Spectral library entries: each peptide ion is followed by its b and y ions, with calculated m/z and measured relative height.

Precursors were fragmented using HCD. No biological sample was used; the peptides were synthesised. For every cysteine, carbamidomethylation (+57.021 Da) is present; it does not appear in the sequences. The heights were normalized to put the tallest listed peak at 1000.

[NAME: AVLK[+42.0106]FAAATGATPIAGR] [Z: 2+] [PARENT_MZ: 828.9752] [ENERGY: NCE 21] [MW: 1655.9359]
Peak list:
	171.11 (40) b2
	175.12 (40) y1
	232.14 (200) y2
	284.20 (160) b3
	303.18 (210) y3
	454.30 (490) b4
	513.31 (900) y5
	601.37 (400) b5
	614.36 (470) y6
	672.41 (420) b6
	685.40 (260) y7
	687.38 (250) y14^2
	742.42 (990) y8
	743.45 (630) b7
	743.92 (360) y15^2
	793.46 (10) y16^2
	814.48 (600) b8
	843.47 (1000) y9
	914.51 (810) y10
	915.53 (620) b9
	972.55 (70) b10
	985.54 (650) y11
	1043.59 (250) b11
	1056.58 (730) y12
	1144.64 (380) b12
	1203.65 (730) y13
	1354.77 (50) b14
	1373.75 (70) y14
	1425.81 (50) b15
	1482.83 (10) b16
	1486.84 (20) y15
END

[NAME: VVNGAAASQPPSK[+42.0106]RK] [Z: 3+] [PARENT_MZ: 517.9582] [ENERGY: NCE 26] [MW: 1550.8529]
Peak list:
	199.14 (180) b2
	313.19 (20) b3
	377.73 (40) y6^2
	485.28 (40) y8^2
	512.28 (30) b6
	520.80 (80) y9^2
	556.31 (180) y10^2
	591.83 (70) y11^2
	620.34 (220) y12^2
	625.33 (20) b13^2
	657.40 (20) y5
	677.37 (1000) y13^2
	726.90 (90) y14^2
	754.46 (160) y6
	882.52 (10) y7
	969.55 (30) y8
	1040.58 (20) y9
END

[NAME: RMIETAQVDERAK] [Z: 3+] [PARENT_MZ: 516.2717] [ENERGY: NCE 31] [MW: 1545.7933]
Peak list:
	147.11 (310) y1
	201.12 (103) b3^2
	218.15 (69) y2
	252.15 (34) y4^2
	309.66 (69) y5^2
	316.17 (69) b5^2
	351.68 (172) b6^2
	359.20 (207) y6^2
	374.25 (103) y3
	401.23 (138) b3
	415.71 (34) b7^2
	423.23 (138) y7^2
	458.75 (69) y8^2
	503.29 (483) y4
	509.27 (69) y9^2
	530.28 (414) b4
	618.32 (1000) y5
	631.32 (655) b5
	665.33 (34) b11^2
	700.85 (69) b12^2
	702.36 (793) b6
	717.39 (896) y6
	830.42 (483) b7
	845.45 (345) y7
	916.48 (69) y8
END

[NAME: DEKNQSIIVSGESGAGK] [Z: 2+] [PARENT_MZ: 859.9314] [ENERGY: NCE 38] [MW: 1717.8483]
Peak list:
	147.11 (180) y1
	204.13 (510) y2
	245.08 (100) b2
	275.17 (260) y3
	332.19 (480) y4
	373.17 (140) b3
	419.22 (690) y5
	487.21 (290) b4
	548.27 (120) y6
	605.29 (470) y7
	615.27 (130) b5
	692.32 (1000) y8
	702.31 (70) b6
	791.39 (640) y9
	815.39 (90) b7
	904.47 (590) y10
	1017.56 (170) y11
	1027.54 (30) b9
	1104.59 (270) y12
	1232.65 (80) y13
	1346.69 (90) y14
END

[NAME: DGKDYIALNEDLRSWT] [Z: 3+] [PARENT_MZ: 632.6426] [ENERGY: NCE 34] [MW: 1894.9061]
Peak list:
	120.07 (490) y1
	290.12 (20) b5^2
	301.15 (190) b3
	306.14 (50) y2
	346.67 (20) b6^2
	382.18 (50) b7^2
	393.18 (20) y3
	416.18 (490) b4
	549.28 (330) y4
	560.27 (40) b10^2
	579.24 (660) b5
	662.36 (980) y5
	674.33 (70) b12^2
	692.33 (660) b6
	752.38 (20) b13^2
	763.36 (1000) b7
	777.39 (720) y6
	795.89 (30) b14^2
	876.45 (160) b8
	906.43 (430) y7
	990.49 (40) b9
	1020.47 (730) y8
	1133.56 (120) y9
	1204.60 (50) y10
	1234.56 (20) b11
END

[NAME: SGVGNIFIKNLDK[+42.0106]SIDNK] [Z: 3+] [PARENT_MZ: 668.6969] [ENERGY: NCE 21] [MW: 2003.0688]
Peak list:
	145.06 (30) b2
	244.13 (110) b3
	261.16 (80) y2
	301.15 (50) b4
	376.18 (40) y3
	415.19 (40) b5
	431.22 (20) y7^2
	487.76 (10) y8^2
	489.27 (20) y4
	515.79 (20) b10^2
	528.28 (100) b6
	572.33 (50) b11^2
	576.30 (80) y5
	608.83 (130) y10^2
	629.84 (50) b12^2
	665.37 (140) y11^2
	714.90 (40) b13^2
	738.91 (760) y12^2
	746.40 (100) y6
	758.41 (20) b14^2
	788.43 (20) b8
	795.45 (210) y13^2
	852.47 (210) y14^2
	861.43 (130) y7
	872.47 (100) b16^2
	880.98 (1000) y15^2
	930.51 (120) y16^2
	959.03 (40) y17^2
	974.52 (20) y8
	1030.57 (20) b10
	1088.56 (30) y9
	1216.65 (20) y10
	1258.68 (20) b12
END

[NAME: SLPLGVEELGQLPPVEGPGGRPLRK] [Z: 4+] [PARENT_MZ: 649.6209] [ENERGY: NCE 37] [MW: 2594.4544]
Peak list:
	201.12 (60) b2
	298.18 (30) b3
	421.58 (80) y12^3
	453.93 (280) y13^3
	468.28 (20) b5
	469.29 (120) y9^2
	513.35 (30) y4
	533.81 (70) y10^2
	534.31 (40) y15^3
	567.35 (20) b6
	583.34 (60) y11^2
	631.87 (420) y12^2
	680.40 (1000) y13^2
	736.94 (90) y14^2
	800.97 (10) y15^2
	825.44 (20) b8
	829.48 (80) y16^2
	886.02 (30) y17^2
	937.57 (20) y9
	950.54 (10) y18^2
	1015.06 (20) y19^2
	1093.11 (20) y21^2
END

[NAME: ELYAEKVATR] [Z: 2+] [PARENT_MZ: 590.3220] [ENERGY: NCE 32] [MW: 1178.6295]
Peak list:
	175.12 (148) y1
	243.13 (459) b2
	276.17 (49) y2
	287.69 (49) y5^2
	347.20 (295) y3
	352.21 (49) y6^2
	387.73 (229) y7^2
	406.20 (148) b3
	446.27 (410) y4
	469.26 (935) y8^2
	477.23 (49) b4
	525.80 (246) y9^2
	574.37 (656) y5
	606.28 (33) b5
	703.41 (705) y6
	774.45 (1000) y7
	833.44 (33) b7
	937.51 (983) y8
	1050.59 (16) y9
END

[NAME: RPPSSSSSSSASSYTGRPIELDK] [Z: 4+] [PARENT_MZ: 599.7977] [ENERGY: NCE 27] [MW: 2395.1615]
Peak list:
	147.11 (60) y1
	254.16 (20) b2
	262.14 (30) y2
	263.14 (20) b5^2
	306.66 (50) b6^2
	350.17 (60) b7^2
	375.22 (30) y3
	393.69 (70) b8^2
	437.21 (80) b9^2
	438.25 (40) b4
	464.27 (50) y8^2
	479.58 (20) y13^3
	480.72 (50) b10^2
	508.59 (20) y14^3
	514.79 (80) y9^2
	516.24 (60) b11^2
	537.61 (20) y15^3
	559.76 (30) b12^2
	593.95 (50) b18^3
	596.32 (170) y10^2
	612.31 (210) b6
	639.84 (350) y11^2
	683.35 (1000) y12^2
	699.34 (230) b7
	714.40 (40) y6
	718.87 (680) y13^2
	762.39 (710) y14^2
	786.37 (200) b8
	805.90 (480) y15^2
	849.42 (220) y16^2
	873.41 (100) b9
	892.94 (70) y17^2
	927.53 (20) y8
	960.44 (40) b10
	1028.57 (20) y9
	1610.80 (20) y15
END

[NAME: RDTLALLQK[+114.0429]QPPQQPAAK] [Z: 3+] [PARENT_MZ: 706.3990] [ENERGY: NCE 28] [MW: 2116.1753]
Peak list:
	147.11 (40) y1
	218.15 (10) y2
	370.21 (30) y7^2
	386.24 (120) y4
	392.24 (20) b7^2
	418.73 (230) y8^2
	486.27 (40) b4
	557.30 (130) b5
	577.34 (80) b9^2
	603.83 (30) y10^2
	641.37 (80) b10^2
	667.86 (20) y11^2
	670.39 (320) b6
	689.89 (30) b11^2
	739.41 (130) y7
	783.47 (280) b7
	802.45 (20) b13^2
	836.46 (1000) y8
	866.48 (40) b14^2
	911.53 (330) b8
	950.52 (20) b16^2
	964.52 (60) y9
	986.04 (20) b17^2
	1153.67 (40) b9
	1206.66 (30) y10
	1281.73 (110) b10
END

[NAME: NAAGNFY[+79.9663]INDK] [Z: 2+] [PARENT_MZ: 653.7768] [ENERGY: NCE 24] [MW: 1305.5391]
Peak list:
	147.11 (30) y1
	186.09 (630) b2
	257.12 (320) b3
	262.14 (40) y2
	314.15 (80) b4
	376.18 (90) y3
	428.19 (60) b5
	440.19 (20) y6^2
	489.27 (130) y4
	497.21 (60) y7^2
	525.72 (40) y8^2
	561.24 (420) y9^2
	575.26 (50) b6
	596.76 (160) y10^2
	732.30 (360) y5
	818.29 (20) b7
	879.36 (330) y6
	931.37 (30) b8
	993.41 (210) y7
	1050.43 (1000) y8
	1121.47 (730) y9
END

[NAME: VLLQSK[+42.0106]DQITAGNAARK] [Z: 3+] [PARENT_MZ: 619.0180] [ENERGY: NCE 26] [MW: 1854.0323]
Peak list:
	213.16 (310) b2
	326.24 (50) b3
	394.72 (20) y8^2
	454.30 (30) b4
	515.29 (20) y10^2
	572.81 (40) y11^2
	616.35 (50) y6
	657.86 (80) y12^2
	687.39 (50) y7
	701.38 (560) y13^2
	765.41 (500) y14^2
	788.44 (120) y8
	821.95 (1000) y15^2
	878.49 (100) y16^2
	901.52 (10) y9
	954.53 (30) b8
	1029.58 (20) y10
END

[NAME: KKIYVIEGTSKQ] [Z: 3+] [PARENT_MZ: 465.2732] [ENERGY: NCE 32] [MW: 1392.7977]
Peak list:
	129.10 (1000) b2^2
	147.08 (210) y1
	257.20 (130) b2
	275.17 (170) y2
	316.71 (50) b5^2
	362.20 (170) y3
	370.28 (80) b3
	463.25 (70) y4
	520.27 (390) y5
	533.34 (130) b4
	632.41 (660) b5
	649.32 (390) y6
	745.50 (120) b6
	762.40 (110) y7
END